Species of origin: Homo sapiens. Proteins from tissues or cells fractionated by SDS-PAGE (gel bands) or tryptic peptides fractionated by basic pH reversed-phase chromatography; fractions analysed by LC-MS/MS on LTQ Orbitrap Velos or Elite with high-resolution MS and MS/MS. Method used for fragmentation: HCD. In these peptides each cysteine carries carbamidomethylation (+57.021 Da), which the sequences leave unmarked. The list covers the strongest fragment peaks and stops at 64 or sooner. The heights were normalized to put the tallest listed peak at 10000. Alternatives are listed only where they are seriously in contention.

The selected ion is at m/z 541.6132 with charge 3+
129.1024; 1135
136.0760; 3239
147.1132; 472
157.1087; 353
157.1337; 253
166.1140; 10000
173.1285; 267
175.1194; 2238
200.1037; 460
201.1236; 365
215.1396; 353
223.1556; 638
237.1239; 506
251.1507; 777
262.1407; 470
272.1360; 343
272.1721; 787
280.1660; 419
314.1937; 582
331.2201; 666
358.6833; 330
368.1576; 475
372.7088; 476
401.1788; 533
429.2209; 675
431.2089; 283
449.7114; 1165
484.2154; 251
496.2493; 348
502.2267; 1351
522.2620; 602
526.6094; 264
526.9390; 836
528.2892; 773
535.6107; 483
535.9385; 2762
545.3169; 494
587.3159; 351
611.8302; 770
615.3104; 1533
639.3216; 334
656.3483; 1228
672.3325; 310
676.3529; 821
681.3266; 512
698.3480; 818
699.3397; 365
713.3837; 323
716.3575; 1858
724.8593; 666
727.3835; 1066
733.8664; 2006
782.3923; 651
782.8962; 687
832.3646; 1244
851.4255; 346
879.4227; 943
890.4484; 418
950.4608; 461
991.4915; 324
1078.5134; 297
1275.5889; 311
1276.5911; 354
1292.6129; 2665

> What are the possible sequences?
RDETLTYAQVDRR
Reliability: very strong, 99%
Lower-ranked matches: none

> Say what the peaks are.
imm(Y) 136.0760
y1-H2O 157.1087
y2 2+ 166.1140
y1 175.1194
int(AQ) 200.1037
int(TL) 215.1396
b2 272.1360
y2-NH3 314.1937
y2 331.2201
b6 2+ 358.6833
y6 2+ 372.7088
b3 401.1788
y3-NH3 429.2209
b7-H2O 2+ 431.2089
b4-H2O 484.2154
y8-NH3 2+ 496.2493
b4 502.2267
y4-NH3 528.2892
parent-H2O 3+ 535.6107
parent-NH3 3+ 535.9385
y4 545.3169
a5 587.3159
y10 2+ 611.8302
b5 615.3104
y5-NH3 656.3483
y11 2+ 676.3529
b6-H2O 698.3480
b6 716.3575
b12 2+ 724.8593
y6-NH3 727.3835
y12 2+ 733.8664
a7 851.4255
b7 879.4227
y7-NH3 890.4484
b8 950.4608
y8-NH3 991.4915
b9 1078.5134
b11-NH3 1275.5889
b11-NH3 13C 1276.5911
b11 1292.6129

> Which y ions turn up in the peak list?
y1, y2, y4, y6, y10, y11 and y12.